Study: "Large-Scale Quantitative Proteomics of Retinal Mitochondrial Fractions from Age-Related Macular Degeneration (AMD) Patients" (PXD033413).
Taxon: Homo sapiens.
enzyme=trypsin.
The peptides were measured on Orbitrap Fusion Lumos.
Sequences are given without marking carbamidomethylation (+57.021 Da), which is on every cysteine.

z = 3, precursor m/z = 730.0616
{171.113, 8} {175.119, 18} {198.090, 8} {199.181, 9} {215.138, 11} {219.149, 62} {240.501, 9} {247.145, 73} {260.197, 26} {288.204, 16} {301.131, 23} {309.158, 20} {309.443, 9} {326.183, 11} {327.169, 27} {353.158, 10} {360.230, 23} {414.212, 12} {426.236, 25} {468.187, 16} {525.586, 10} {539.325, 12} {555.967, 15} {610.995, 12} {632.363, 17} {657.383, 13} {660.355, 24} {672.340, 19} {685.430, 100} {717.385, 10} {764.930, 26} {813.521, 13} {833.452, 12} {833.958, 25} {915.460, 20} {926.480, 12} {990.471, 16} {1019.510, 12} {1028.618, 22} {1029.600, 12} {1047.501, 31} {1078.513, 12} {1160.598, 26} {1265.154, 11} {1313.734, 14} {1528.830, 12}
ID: VFIYHGSAN[+0.9840]GINTKPTQVLK
Match confidence: 98%
PTMs: deamidation on N9
Formula: C100H158N26O29
Calculated monoisotopic mass: 2187.1688 Da
Share of listed intensity explained: 70%
Protein: Integrin alpha-6 (ITGA6, P23229)
Location: 446-465
Measured neutral mass: 2187.163 Da
Residues whose order the peaks leave open: V1-F2, S7-A8, N12-T13, P15-Q17, L19-K20
Peak identities: 260.197 y2 | 685.430 y6 | 813.521 y7 | 1028.618 y9 | 1313.734 y12 | 657.383 y12^2 | 1528.830 y15 | 764.930 y15^2 | 833.452 y16^2 | 247.145 b2 | 360.230 b3 | 660.355 b5 | 717.385 b6 | 990.471 b9 | 1047.501 b10 | 1160.598 b11 | 915.460 b17^2 | 219.149 a2 | 171.113 internal-GI | 301.131 internal-YH | 309.158 internal-PTQ-H2O | 327.169 internal-PTQ | 353.158 internal-HGSA | 426.236 internal-PTQV | 539.325 internal-PTQVL